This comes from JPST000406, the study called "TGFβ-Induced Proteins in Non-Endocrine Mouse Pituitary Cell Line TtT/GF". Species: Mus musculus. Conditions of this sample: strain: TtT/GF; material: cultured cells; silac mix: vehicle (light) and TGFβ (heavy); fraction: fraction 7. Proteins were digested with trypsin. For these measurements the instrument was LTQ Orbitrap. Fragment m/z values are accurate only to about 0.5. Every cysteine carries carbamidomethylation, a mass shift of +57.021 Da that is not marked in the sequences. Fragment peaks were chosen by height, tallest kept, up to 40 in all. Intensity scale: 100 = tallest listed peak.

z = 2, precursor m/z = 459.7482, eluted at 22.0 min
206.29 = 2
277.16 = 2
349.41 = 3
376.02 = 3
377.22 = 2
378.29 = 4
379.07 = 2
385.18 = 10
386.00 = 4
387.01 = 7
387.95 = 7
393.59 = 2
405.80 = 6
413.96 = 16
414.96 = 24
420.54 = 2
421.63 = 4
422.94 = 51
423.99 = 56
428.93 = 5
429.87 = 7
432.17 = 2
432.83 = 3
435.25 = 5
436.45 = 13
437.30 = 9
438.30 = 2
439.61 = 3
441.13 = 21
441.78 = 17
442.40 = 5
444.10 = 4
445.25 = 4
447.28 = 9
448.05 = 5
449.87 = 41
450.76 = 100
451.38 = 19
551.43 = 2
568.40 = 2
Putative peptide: unassigned